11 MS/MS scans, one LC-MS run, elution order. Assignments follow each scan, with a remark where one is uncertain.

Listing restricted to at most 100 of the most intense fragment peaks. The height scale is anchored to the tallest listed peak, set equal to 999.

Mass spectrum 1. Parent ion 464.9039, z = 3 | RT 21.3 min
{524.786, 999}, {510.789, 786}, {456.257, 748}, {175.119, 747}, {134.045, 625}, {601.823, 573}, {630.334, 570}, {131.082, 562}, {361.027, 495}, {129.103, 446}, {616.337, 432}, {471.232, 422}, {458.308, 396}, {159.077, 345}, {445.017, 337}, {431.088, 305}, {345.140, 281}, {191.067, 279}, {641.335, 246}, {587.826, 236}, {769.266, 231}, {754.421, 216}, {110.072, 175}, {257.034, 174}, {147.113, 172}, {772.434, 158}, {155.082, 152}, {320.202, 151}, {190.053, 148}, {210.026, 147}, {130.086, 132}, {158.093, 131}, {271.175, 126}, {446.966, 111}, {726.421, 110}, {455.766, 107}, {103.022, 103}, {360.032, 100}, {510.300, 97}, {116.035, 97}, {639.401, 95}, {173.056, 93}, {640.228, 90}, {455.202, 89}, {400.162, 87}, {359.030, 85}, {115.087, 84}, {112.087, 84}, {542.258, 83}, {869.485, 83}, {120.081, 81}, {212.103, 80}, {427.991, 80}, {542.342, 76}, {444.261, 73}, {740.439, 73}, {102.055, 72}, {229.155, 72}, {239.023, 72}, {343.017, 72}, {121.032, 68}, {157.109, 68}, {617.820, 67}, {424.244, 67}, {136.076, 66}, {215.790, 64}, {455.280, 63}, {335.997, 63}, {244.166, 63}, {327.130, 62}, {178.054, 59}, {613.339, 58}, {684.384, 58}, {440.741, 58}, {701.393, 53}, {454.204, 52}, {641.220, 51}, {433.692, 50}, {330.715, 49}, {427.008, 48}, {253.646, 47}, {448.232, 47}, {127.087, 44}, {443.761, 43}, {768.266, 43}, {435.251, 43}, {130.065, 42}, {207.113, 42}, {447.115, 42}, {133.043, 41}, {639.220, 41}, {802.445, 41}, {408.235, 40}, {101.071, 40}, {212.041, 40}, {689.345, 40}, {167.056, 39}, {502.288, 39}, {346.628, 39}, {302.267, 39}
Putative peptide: SASRPARPGPAPGGD
Reliability: likely
Other candidates: none close
What each peak is: 112.087 [immonium R-17] | 116.035 [y1-18] | 131.082 [a2] | 134.045 [y1] | 159.077 [b2] | 173.056 [y2-18] | 191.067 [y2] | 212.103 [int. PGG] | 327.130 [y4-18] | 345.140 [y4] | 408.235 [int. RPGP] | 440.741 [b9(2+)] | 524.786 [b11(2+)] | 601.823 [b13(2+)] | 617.820 [y13(2+)] | 630.334 [b14(2+)]

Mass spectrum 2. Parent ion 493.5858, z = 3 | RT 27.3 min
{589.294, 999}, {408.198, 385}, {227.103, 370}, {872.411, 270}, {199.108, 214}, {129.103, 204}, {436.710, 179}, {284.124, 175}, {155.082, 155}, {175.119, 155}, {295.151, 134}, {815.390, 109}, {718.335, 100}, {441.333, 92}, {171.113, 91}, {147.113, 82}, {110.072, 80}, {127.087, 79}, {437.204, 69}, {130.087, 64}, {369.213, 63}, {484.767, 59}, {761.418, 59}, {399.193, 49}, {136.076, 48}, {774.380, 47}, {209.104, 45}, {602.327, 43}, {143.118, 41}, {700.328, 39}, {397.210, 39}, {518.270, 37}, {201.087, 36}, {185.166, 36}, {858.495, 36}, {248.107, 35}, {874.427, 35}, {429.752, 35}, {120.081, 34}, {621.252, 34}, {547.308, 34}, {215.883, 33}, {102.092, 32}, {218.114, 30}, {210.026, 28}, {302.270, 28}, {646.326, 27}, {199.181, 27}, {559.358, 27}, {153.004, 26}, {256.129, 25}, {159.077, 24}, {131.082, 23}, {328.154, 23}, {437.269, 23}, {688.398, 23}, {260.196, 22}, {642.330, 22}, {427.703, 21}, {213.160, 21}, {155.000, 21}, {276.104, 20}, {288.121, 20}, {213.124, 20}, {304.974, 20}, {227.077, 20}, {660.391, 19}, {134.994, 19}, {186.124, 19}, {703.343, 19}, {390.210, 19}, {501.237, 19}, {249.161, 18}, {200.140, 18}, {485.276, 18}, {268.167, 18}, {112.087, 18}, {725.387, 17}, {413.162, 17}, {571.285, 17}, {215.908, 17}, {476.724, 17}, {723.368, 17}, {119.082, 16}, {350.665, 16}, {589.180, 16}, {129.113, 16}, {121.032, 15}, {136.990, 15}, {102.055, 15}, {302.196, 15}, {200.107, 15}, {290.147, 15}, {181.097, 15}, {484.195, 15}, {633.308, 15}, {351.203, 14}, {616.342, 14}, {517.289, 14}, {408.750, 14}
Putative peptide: TC[Propionamide]HAHPTLSEALK
Reliability: toss-up
Other candidates: none close
What each peak is: 102.055 [immonium E] | 110.072 [immonium H] | 129.103 [y1-18] | 130.087 [y1-17] | 147.113 [y1] | 248.107 [a2] | 260.196 [y2] | 276.104 [b2] | 413.162 [b3] | 429.752 [y8(2+)] | 484.195 [b4] | 501.237 [b9-18(2+)] | 547.308 [y5] | 602.327 [y11(2+)] | 621.252 [b5] | 660.391 [y6] | 858.495 [y8]

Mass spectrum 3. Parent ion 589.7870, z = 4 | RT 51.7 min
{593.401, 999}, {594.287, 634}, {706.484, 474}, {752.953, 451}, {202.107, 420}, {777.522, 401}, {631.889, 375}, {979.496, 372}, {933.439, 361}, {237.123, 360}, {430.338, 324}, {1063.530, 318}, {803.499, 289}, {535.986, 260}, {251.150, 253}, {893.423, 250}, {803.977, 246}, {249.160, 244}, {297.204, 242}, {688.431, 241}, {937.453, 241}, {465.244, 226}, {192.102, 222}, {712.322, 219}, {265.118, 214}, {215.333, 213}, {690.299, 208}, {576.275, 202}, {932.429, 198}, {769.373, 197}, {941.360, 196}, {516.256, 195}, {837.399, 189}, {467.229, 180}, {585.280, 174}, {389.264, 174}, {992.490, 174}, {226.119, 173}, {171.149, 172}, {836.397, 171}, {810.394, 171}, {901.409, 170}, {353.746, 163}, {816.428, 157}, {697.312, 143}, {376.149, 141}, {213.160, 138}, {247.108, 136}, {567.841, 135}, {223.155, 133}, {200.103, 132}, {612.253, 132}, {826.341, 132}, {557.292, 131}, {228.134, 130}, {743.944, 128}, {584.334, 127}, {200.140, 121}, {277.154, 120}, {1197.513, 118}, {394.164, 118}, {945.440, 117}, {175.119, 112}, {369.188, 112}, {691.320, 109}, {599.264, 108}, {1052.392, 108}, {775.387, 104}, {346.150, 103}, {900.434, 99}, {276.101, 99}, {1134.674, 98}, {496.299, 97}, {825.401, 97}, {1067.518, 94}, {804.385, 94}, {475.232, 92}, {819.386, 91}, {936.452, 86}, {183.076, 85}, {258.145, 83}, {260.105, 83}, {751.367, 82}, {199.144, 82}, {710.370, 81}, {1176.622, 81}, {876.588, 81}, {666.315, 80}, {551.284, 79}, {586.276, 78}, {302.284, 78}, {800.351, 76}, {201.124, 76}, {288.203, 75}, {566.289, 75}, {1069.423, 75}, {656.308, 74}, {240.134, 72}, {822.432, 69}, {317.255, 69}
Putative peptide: HLVDEPQNLIKQN[Deamidated]C[Carbamidomethyl]DQFEK
Reliability: very likely
Other candidates: none close
Modified residues: deamidation on N13 and carbamidomethylation on C14
Bond coverage: 11 of 18
What each peak is: 223.155 [a2] | 251.150 [b2] | 258.145 [y2-18] | 465.244 [b4] | 467.229 [b8(2+)] | 475.232 [y11(3+)] | 551.284 [y4] | 566.289 [a5] | 576.275 [b5-18] | 585.280 [parent-18(4+)] | 594.287 [b5] | 599.264 [y9(2+)] | 666.315 [y5] | 769.373 [y12(2+)] | 819.386 [b7] | 826.341 [y6] | 837.399 [b14-17(2+)] | 933.439 [b8] | 937.453 [y15-18(2+)] | 941.360 [y7] | 1052.392 [y8-17] | 1069.423 [y8] | 1197.513 [y9]

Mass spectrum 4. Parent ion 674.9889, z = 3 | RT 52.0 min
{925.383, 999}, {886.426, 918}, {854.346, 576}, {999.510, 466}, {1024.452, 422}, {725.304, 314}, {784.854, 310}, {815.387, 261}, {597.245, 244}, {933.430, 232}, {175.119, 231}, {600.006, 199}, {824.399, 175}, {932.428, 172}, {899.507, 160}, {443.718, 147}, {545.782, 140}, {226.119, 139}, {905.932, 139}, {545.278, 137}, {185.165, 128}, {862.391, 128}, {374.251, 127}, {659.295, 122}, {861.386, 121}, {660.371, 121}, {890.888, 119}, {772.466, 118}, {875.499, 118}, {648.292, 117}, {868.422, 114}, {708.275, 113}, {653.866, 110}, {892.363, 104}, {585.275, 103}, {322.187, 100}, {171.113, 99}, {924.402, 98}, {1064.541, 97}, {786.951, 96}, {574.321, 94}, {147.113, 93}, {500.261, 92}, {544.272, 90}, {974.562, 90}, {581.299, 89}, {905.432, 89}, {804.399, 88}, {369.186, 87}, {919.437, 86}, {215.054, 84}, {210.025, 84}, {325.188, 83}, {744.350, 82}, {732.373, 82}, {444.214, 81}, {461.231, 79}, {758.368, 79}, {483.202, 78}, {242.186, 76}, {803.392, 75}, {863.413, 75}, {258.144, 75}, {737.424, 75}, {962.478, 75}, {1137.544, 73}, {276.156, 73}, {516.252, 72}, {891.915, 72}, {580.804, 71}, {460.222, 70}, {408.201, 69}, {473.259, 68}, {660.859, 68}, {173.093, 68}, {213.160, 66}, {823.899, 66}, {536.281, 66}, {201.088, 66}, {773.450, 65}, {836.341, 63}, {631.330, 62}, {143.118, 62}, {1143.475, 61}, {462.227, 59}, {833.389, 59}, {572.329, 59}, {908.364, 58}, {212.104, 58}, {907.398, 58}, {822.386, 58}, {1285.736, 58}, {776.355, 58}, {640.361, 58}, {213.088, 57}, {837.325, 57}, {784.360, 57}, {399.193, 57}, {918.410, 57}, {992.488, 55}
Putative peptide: GAVDKGDTAAIVAEQN[Deamidated]C[Carbamidomethyl]FR
Reliability: very likely
Other candidates: none close
Modified residues: deamidation on N16 and carbamidomethylation on C17
Bond coverage: 10 of 18
What each peak is: 143.118 [int. AV-28] | 171.113 [int. AV] | 173.093 [int. TA] | 175.119 [y1] | 185.165 [int. IV-28] | 201.088 [int. AE] | 213.160 [int. IV] | 322.187 [y2] | 399.193 [b9-18(2+)] | 408.201 [b9(2+)] | 443.718 [b10(2+)] | 500.261 [b11(2+)] | 597.245 [y4] | 708.275 [y5-17] | 725.304 [y5] | 744.350 [b8] | 815.387 [b9] | 836.341 [y6-18] | 837.325 [y6-17] | 854.346 [y6] | 868.422 [b10-18] | 886.426 [b10] | 908.364 [y7-17] | 925.383 [y7] | 999.510 [b11] | 1024.452 [y8] | 1137.544 [y9]

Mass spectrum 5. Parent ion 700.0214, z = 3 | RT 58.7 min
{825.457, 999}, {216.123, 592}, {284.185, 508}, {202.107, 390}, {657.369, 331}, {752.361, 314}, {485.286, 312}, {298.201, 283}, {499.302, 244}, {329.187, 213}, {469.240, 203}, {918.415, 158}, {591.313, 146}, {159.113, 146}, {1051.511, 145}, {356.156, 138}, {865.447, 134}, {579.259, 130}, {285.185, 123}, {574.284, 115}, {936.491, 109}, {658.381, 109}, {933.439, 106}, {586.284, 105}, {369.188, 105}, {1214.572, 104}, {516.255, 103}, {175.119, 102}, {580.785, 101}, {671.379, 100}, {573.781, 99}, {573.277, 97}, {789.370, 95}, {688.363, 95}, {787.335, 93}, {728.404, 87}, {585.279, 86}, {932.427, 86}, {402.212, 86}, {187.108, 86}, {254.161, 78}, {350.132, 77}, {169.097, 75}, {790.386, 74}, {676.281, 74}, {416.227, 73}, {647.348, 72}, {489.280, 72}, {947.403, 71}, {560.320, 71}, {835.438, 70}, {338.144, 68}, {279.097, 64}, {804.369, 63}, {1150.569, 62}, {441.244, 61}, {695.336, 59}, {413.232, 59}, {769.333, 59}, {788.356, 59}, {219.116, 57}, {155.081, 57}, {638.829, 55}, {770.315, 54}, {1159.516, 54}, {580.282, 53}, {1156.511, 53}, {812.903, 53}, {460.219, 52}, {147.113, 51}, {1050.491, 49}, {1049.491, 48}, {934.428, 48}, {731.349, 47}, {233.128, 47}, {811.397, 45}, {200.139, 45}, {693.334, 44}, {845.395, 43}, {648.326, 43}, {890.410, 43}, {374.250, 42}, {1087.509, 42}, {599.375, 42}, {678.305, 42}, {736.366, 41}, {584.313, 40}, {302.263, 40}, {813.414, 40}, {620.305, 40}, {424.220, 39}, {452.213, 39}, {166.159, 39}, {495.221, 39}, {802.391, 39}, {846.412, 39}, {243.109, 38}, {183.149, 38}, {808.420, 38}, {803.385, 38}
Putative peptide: GANFNNSVPGSNLPAPAGVASR picked at isotope +1
Reliability: very likely
Other candidates: none close
Modified residues: none
Bond coverage: 9 of 21
What each peak is: 175.119 [y1] | 243.109 [b3] | 329.187 [y7(2+)] | 356.156 [int. PGSN] | 413.232 [y9(2+)] | 469.240 [int. PGSNL] | 489.280 [y5] | 560.320 [y6] | 638.829 [y14-17(2+)] | 647.348 [y14(2+)] | 657.369 [y7] | 688.363 [y15-17(2+)] | 728.404 [y8] | 787.335 [b8-17] | 804.369 [b8] | 825.457 [y9] | 1159.516 [b12]

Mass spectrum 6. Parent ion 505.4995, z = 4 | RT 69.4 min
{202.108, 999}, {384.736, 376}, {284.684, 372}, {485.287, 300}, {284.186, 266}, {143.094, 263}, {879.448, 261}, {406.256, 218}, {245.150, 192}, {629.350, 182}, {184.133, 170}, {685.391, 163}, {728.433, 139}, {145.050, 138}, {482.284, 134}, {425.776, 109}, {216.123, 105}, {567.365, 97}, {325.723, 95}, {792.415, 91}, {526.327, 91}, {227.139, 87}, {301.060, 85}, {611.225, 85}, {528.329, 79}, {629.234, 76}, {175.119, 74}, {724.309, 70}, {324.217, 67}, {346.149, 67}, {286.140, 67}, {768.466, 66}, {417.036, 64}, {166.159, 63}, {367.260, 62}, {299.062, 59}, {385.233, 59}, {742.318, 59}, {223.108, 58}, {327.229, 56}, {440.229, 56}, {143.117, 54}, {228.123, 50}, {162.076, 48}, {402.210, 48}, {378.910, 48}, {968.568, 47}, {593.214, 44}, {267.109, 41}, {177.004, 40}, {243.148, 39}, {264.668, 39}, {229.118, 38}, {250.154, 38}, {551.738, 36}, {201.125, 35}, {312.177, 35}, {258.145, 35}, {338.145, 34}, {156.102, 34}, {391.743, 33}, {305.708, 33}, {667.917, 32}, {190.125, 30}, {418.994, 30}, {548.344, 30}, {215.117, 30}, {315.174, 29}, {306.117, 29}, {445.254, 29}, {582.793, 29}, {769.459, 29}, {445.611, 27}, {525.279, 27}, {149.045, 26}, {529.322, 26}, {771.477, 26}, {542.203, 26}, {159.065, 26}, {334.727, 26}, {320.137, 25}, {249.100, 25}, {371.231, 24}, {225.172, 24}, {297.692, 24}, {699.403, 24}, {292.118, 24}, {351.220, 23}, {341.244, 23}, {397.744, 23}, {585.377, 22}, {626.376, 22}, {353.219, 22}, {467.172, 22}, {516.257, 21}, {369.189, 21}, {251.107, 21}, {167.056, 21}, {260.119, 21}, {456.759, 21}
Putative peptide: EHAM[Oxidation]GSILN[Deamidated]GISYFGLHR
Reliability: very likely
Other candidates: none close
Modified residues: oxidation on M4 and deamidation on N9
Bond coverage: 13 of 17
What each peak is: 175.119 [y1] | 249.100 [b2-18] | 267.109 [b2] | 306.117 [b6-18(2+)] | 312.177 [y2] | 320.137 [b3-18] | 338.145 [b3] | 440.229 [y7(2+)] | 467.172 [b4-18] | 482.284 [y4] | 525.279 [y9(2+)] | 542.203 [b5] | 582.793 [y10(2+)] | 611.225 [b6-18] | 629.234 [b6] | 629.350 [y5] | 724.309 [b7-18] | 742.318 [b7] | 792.415 [y6] | 879.448 [y7]

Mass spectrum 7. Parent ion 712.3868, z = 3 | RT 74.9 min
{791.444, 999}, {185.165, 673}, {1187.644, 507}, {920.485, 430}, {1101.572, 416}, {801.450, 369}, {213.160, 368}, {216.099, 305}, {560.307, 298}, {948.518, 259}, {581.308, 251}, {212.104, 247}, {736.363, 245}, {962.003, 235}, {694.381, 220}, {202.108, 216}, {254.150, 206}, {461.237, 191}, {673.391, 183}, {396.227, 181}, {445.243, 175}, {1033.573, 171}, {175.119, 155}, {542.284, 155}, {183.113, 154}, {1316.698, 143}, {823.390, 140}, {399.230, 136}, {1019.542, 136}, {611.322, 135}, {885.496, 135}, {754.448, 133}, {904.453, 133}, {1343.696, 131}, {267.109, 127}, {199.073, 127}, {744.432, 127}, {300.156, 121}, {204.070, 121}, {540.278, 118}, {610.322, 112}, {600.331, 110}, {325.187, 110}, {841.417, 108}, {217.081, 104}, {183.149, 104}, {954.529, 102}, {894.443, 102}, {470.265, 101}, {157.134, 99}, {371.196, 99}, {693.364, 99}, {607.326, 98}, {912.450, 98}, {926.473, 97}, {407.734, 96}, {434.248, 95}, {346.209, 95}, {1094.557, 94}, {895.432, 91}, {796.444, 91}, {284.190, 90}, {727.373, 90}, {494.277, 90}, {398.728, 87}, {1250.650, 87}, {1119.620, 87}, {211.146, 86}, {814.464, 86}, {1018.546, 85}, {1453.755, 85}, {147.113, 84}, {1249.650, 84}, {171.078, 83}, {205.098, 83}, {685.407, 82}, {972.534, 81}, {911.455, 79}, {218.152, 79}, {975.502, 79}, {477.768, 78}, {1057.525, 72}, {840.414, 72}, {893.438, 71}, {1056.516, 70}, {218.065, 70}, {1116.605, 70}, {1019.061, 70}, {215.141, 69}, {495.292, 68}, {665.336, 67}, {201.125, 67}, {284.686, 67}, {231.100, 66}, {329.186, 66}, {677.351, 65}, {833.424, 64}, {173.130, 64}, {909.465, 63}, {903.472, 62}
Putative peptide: ARPAGFLTASEIEPLSTAFR picked at isotope +1
Reliability: very likely
Other candidates: none close
Modified residues: none
Bond coverage: 10 of 19
What each peak is: 175.119 [y1] | 396.227 [y7(2+)] | 398.728 [b8-18(2+)] | 399.230 [b8-18(2+) iso1] | 407.734 [b8(2+)] | 434.248 [b9-18(2+)] | 470.265 [int. PLSTA] | 477.768 [b10-18(2+)] | 494.277 [y4] | 542.284 [b11-18(2+)] | 581.308 [y5] | 600.331 [b6] | 791.444 [y7] | 796.444 [b8-18] | 814.464 [b8] | 885.496 [b9] | 903.472 [y8-17] | 920.485 [y8] | 954.529 [b10-18] | 972.534 [b10] | 1033.573 [y9] | 1101.572 [b11] | 1249.650 [y11] | 1250.650 [y11 iso1] | 1343.696 [b13]

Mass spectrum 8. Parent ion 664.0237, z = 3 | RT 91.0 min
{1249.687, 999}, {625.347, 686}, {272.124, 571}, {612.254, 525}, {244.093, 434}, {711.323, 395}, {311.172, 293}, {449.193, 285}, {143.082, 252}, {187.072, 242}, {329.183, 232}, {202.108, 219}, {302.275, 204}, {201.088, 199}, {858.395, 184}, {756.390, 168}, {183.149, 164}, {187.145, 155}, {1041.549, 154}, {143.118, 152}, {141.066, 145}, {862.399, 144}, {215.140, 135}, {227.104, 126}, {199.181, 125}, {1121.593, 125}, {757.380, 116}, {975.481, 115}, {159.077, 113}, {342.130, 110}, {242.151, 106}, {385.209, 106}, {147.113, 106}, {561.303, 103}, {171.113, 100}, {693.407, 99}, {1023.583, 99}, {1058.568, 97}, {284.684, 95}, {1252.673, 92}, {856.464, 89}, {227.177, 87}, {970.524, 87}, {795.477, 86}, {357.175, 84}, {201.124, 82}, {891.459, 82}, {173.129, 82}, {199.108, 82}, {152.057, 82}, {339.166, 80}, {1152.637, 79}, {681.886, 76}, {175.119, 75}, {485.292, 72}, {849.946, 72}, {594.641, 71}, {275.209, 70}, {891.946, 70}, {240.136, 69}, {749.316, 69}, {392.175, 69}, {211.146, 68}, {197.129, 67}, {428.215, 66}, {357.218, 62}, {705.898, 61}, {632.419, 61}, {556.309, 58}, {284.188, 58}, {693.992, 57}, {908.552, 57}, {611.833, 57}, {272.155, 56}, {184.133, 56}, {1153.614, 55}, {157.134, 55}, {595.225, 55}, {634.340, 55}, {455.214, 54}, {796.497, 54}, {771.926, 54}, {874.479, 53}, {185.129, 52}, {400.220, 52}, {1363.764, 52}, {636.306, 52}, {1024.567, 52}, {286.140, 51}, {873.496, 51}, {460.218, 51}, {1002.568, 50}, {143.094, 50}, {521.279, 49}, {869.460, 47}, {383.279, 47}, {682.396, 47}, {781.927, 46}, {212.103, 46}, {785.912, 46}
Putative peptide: AN[Deamidated]GLAAEIPEDLYMLIKK
Reliability: near certain
Other candidates: none close
Modified residues: deamidation on N2
Bond coverage: 13 of 17
What each peak is: 147.113 [y1] | 159.077 [a2] | 187.072 [b2] | 242.151 [int. GLA] | 244.093 [b3] | 272.124 [int. AAE] | 275.209 [y2] | 286.140 [int. N[Deamidated]GL] | 329.183 [a4] | 339.166 [b4-18] | 342.130 [int. PED] | 357.175 [b4] | 385.209 [int. LAAE] | 400.220 [a5] | 428.215 [b5] | 455.214 [int. IPED] | 521.279 [int. LYML] | 625.347 [y10(2+)] | 632.419 [y5] | 681.886 [y11(2+)] | 749.316 [int. PEDLYM] | 781.927 [y13(2+)] | 795.477 [y6] | 908.552 [y7] | 1023.583 [y8] | 1152.637 [y9] | 1249.687 [y10]

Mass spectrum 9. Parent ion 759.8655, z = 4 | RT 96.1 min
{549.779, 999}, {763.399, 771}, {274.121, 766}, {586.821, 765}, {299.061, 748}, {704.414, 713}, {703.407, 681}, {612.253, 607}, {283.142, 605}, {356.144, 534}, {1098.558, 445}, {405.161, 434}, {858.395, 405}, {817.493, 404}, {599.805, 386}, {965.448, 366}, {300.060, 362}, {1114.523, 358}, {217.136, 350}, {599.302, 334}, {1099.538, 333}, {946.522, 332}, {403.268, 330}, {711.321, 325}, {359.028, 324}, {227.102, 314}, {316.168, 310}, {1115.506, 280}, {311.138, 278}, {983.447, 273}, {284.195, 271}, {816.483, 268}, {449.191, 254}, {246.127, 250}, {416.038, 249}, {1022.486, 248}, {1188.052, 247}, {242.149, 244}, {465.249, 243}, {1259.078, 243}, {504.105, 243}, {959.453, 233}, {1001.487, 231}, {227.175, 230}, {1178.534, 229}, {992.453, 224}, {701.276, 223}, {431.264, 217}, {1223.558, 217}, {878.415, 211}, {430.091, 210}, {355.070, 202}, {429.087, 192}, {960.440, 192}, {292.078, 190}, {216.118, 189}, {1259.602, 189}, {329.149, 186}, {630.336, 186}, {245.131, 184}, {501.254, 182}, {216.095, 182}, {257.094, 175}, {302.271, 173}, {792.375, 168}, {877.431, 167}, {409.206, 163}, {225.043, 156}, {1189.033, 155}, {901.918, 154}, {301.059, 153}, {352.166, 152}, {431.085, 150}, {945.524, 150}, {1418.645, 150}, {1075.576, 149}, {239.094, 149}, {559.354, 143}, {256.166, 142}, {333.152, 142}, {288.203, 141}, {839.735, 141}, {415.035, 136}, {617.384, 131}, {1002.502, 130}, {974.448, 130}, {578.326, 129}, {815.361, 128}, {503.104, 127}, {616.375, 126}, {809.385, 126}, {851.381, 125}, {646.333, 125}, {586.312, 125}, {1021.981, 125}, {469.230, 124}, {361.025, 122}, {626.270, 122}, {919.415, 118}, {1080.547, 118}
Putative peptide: IC[Carbamidomethyl]MLAAFGQITQHFTHWNDPSGIFDK picked at isotope +2
Reliability: near certain
Other candidates: none close
Modified residues: carbamidomethylation on C2
Bond coverage: 14 of 25
What each peak is: 246.127 [a2] | 274.121 [b2] | 405.161 [b3] | 409.206 [y3] | 763.399 [y7] | 792.375 [y20(3+)] | 839.735 [y22(3+)] | 877.431 [y23(3+)] | 878.415 [y8] | 965.448 [y16(2+)] | 974.448 [y25(3+)] | 992.453 [b9] | 1021.981 [b17(2+)] | 1022.486 [b17(2+) iso1] | 1114.523 [y19(2+)] | 1178.534 [y10] | 1188.052 [y20(2+)] | 1223.558 [y21(2+)] | 1259.078 [y22(2+)]

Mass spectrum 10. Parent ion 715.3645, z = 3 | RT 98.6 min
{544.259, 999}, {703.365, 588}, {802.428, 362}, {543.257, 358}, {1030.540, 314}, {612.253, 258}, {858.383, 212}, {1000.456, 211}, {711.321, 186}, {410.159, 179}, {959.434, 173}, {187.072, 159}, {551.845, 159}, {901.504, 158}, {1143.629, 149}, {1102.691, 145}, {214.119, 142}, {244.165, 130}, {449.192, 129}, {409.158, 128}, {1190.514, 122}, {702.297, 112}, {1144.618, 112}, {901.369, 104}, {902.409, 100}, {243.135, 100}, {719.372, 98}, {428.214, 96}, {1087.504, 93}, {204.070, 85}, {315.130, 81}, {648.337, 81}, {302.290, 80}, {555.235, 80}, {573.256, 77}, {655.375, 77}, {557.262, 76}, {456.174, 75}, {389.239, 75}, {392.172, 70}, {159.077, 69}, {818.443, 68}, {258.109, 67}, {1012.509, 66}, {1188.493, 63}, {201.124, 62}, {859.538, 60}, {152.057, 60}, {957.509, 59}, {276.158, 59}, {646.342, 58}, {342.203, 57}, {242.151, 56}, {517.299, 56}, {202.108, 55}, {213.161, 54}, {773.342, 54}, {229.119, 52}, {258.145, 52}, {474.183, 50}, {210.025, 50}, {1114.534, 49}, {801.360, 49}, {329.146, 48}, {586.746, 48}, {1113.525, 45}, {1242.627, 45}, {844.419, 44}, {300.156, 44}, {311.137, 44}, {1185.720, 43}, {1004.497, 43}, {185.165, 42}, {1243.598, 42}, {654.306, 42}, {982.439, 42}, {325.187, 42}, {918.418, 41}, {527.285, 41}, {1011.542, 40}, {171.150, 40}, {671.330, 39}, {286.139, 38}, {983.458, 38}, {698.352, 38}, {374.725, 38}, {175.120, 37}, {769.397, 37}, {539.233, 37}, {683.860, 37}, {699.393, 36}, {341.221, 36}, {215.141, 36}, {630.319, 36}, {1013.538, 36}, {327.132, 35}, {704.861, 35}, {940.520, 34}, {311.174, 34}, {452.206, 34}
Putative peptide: ADASEVEAQVIEVVGEQLEK picked at isotope +1
Reliability: near certain
Other candidates: none close
Modified residues: none
Bond coverage: 15 of 19
What each peak is: 159.077 [a2] | 187.072 [b2] | 258.109 [b3] | 258.145 [y2-18] | 276.158 [y2] | 286.139 [int. VGE] | 300.156 [int. VEA] | 311.137 [int. EAQ-18] | 315.130 [int. GEQ] | 327.132 [b4-18] | 329.146 [int. EAQ] | 341.221 [int. QVI] | 342.203 [int. VIE] | 389.239 [y3] | 428.214 [int. VEAQ] | 456.174 [b5-18] | 474.183 [b5] | 517.299 [y4] | 555.235 [b6-18] | 573.256 [b6] | 646.342 [y5] | 702.297 [b7] | 703.365 [y6] | 773.342 [b8] | 802.428 [y7] | 901.504 [y8] | 982.439 [b10-18] | 1000.456 [b10] | 1030.540 [y9] | 1143.629 [y10]

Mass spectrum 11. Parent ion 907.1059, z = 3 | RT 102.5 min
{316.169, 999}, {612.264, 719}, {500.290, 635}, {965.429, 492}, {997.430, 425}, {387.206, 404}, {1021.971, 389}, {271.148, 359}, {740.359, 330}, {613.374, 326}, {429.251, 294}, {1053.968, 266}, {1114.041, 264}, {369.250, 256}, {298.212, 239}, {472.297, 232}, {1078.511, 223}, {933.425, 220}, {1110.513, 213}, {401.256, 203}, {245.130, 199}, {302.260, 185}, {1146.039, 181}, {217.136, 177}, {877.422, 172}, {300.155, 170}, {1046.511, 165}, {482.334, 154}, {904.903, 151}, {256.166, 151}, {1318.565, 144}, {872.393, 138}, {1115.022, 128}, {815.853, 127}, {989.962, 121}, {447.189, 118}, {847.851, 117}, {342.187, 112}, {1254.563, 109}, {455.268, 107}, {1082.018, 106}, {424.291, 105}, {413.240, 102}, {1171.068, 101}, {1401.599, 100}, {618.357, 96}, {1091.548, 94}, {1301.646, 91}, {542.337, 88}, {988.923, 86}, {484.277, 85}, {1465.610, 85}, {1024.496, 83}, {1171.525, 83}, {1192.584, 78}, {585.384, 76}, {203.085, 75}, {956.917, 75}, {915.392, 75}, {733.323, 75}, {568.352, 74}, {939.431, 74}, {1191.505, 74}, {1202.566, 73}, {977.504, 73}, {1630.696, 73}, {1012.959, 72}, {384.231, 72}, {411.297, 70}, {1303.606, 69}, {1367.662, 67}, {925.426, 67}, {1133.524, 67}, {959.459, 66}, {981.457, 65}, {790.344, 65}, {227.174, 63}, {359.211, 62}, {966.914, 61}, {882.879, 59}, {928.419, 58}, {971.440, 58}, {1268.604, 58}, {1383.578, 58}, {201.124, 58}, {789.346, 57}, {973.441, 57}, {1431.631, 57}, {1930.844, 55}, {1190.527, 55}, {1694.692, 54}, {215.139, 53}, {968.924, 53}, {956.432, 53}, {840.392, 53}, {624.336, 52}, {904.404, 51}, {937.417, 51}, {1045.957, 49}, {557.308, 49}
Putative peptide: LAMLAIIGELTQM[Oxidation]MM[Dioxidation]FHKPSFDF
Reliability: long shot
Other candidates: LAMLAIIGELTQMM[Dioxidation]M[Oxidation]FHKPSFDF [long shot]; LAMLAIIGELTQM[Oxidation]M[Dioxidation]MFHKPSFDF [long shot]
The peaks do not settle the modification site.
What each peak is, taking the likeliest candidate: 298.212 [int. LAI] | 300.155 [int. IGE] | 316.169 [b3] | 387.206 [int. AMLA] | 401.256 [a4] | 411.297 [int. LAII] | 413.240 [int. IIGE] | 429.251 [b4] | 447.189 [int. PSFD] | 472.297 [a5] | 500.290 [b5] | 612.264 [y5] | 613.374 [b6] | 740.359 [y6] | 815.853 [y13-64(2+)] | 847.851 [y13(2+)] | 872.393 [y14-64(2+)] | 877.422 [y7] | 904.404 [y14(2+)] | 965.429 [y16-64(2+)] | 968.924 [y15(2+)] | 981.457 [b17-18(2+)] | 988.923 [y16-17(2+)] | 997.430 [y16(2+)] | 1021.971 [y17-64(2+)] | 1024.496 [y8] | 1053.968 [y17(2+)] | 1078.511 [y18-64(2+)] | 1110.513 [y18(2+)] | 1146.039 [y19(2+)] | 1202.566 [y20(2+)] | 1268.604 [b22-18(2+)] | 1303.606 [y22(2+)] | 1318.565 [y10] | 1401.599 [y11-64] | 1465.610 [y11] | 1630.696 [y13-64] | 1694.692 [y13]

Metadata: The sample is from Ectocarpus siliculosus. Proteins were digested with trypsin. Instrument: Q Exactive HF-X; fragmentation: HCD.